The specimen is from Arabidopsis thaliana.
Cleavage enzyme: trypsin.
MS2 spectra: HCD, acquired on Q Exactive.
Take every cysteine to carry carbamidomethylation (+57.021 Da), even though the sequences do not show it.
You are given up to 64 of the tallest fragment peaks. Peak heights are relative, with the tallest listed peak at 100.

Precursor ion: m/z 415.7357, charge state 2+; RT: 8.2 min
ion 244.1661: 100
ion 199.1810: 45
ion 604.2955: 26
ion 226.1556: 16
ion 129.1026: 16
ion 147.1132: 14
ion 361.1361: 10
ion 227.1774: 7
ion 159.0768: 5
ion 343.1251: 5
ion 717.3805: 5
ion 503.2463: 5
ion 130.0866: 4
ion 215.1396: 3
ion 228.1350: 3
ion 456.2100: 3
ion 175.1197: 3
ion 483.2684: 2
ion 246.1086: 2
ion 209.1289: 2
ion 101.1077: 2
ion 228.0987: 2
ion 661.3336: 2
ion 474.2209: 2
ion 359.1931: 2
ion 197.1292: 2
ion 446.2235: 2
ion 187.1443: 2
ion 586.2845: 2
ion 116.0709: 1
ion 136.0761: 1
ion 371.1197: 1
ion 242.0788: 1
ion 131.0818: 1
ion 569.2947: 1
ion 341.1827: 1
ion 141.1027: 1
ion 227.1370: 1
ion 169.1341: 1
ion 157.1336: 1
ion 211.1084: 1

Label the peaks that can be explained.
244.1661 is y(2) | 199.1810 is a(2) | 604.2955 is y(6) | 226.1556 is y(2)-H2O | 129.1026 is y(1)-H2O | 147.1132 is y(1) | 361.1361 is internal-TGSD | 227.1774 is b(2) | 159.0768 is internal-TG | 717.3805 is y(7) | 503.2463 is y(5) | 130.0866 is y(1)-NH3 | 215.1396 is internal-IT | 246.1086 is internal-TGS | 101.1077 is K immonium | 228.0987 is internal-TGS-H2O | 359.1931 is y(3) | 197.1292 is internal-IT-H2O | 446.2235 is y(4) | 187.1443 is internal-IT-CO | 586.2845 is y(6)-H2O | 131.0818 is internal-TG-CO | 569.2947 is b(6)-H2O | 341.1827 is y(3)-H2O | 227.1370 is y(2)-NH3

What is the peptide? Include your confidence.
IITGSDPK (near certain)